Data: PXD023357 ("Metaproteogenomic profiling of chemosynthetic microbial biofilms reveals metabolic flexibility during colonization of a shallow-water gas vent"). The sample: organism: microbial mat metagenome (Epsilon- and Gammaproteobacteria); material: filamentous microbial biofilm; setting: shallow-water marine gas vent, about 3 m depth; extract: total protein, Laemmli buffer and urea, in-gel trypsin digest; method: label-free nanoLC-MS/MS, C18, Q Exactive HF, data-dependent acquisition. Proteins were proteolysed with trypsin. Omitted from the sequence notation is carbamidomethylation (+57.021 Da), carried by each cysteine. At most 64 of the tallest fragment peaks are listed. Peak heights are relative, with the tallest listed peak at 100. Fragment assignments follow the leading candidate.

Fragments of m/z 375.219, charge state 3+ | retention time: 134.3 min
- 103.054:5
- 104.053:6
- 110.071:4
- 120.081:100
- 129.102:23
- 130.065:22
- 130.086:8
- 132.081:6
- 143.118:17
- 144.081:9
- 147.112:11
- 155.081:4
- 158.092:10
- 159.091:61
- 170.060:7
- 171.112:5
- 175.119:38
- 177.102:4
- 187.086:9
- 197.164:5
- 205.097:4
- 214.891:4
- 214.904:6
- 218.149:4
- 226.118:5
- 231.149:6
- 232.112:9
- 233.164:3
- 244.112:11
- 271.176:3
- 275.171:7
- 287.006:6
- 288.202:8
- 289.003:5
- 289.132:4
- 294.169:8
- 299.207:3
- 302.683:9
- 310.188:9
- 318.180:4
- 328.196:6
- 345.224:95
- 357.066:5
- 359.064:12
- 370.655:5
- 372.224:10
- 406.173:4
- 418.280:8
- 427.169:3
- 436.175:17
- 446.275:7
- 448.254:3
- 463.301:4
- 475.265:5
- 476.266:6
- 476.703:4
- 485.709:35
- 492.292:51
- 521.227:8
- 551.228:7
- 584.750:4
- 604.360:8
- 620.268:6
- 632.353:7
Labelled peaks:
mz,ion
175.12,y1 +R
288.20,y2 +I
345.22,y3 +G
492.29,y4 +F
299.21,b3 +KLG
446.28,b4 +F
632.35,b5 +W
475.27,b8++ +FGI
158.09,y1-NH3
271.18,y2-NH3
328.20,y3-NH3
418.28,a4
604.36,a5
143.12,int(LG-CO)
171.11,int(LG)
177.10,int(GF-CO)
205.10,int(GF)
318.18,int(LGF)
120.08,immonium F
159.09,immonium W
Possible peptides:
1. KLGFWFGIR	99%
Chemical formula: C57H82N14O10; Monoisotopic mass: 1122.6338 Da; Share of listed intensity explained: 56%; Backbone bonds with an ion: 6 of 8; Precursor neutral mass: 1122.635 Da; Residues whose order the peaks leave open: K1-G3